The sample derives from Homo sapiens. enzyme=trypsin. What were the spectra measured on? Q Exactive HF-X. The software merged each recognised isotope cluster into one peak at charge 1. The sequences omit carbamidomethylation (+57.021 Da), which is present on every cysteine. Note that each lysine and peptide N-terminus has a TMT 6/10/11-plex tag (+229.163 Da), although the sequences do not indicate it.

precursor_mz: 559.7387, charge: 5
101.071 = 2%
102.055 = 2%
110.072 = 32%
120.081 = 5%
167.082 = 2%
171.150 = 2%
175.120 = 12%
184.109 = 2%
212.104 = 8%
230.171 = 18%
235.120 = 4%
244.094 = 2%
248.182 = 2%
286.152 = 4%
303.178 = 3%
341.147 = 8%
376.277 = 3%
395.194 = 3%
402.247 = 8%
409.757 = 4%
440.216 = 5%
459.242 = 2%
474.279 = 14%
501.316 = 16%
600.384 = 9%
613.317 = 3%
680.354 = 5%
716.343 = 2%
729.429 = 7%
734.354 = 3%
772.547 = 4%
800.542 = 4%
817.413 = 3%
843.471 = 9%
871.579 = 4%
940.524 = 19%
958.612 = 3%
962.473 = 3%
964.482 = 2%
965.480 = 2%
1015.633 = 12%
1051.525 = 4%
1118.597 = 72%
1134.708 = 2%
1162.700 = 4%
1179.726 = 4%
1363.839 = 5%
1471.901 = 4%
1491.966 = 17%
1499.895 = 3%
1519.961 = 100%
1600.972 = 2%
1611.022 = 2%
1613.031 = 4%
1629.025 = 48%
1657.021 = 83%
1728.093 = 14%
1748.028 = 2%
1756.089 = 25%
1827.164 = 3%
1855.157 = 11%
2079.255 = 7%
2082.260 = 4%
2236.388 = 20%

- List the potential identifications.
  KGGVASGFKHVVPNEVVVQR
Probability: 0.99
Alternative assignments: -

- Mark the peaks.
  imm. Q = 101.07; imm. E = 102.06; imm. H = 110.07; imm. F = 120.08; y1 = 175.12; internal PN-28 = 184.11; internal PN = 212.10; whole tag = 230.17; internal NE = 244.09; y2-17 = 286.15; y2 = 303.18; internal PNE = 341.15; y3 = 402.25; internal VPNE = 440.22; y4 = 501.32; y5 = 600.38; y6 = 729.43; a4 = 772.55; b4 = 800.54; y7 = 843.47; b5 = 871.58; y8 = 940.52; b6 = 958.61; b7 = 1015.63; a8 = 1134.71; b8 = 1162.70; a9 = 1491.97; b9 = 1519.96; a10 = 1629.03; b10 = 1657.02; a11 = 1728.09; b11 = 1756.09; a12 = 1827.16; b12 = 1855.16